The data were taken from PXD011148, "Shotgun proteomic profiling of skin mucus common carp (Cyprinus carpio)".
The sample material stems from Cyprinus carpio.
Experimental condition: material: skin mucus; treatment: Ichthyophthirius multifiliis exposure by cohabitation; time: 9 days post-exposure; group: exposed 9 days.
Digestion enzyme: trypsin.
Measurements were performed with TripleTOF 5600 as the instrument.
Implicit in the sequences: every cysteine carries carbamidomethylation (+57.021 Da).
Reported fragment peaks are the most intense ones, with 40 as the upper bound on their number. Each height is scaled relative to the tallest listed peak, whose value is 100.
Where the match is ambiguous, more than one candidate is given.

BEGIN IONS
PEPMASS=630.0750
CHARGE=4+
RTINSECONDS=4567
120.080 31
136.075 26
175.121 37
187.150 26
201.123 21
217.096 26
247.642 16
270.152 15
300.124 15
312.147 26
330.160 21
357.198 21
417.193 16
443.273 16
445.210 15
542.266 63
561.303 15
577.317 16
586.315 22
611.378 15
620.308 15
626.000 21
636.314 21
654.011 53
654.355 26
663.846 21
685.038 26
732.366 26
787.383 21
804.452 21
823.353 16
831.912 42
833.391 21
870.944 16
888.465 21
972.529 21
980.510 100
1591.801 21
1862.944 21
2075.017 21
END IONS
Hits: {"LTDIDPSLAQHYYDILQEARR": 0.99}
Elemental formula: C111H173N31O36
Theoretical neutral mass: 2516.2660 Da
Share of listed intensity explained: 46%
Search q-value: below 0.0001
Observed mass: 2516.271 Da
Stretches of unproven order: L1-D3, Y12-D14, I15-R20
Ion assignments: immonium Y (136.08), y1 (175.12), internal SL (201.12), b3 (330.16), y7++ (443.27), y16+++ (654.01), y10++ (663.85), y11++ (732.37), y12-H2O++ (787.38), y13++ (831.91), y14++ (888.47), y16++ (980.51), y12 (1591.80), y15 (1862.94), y17 (2075.02)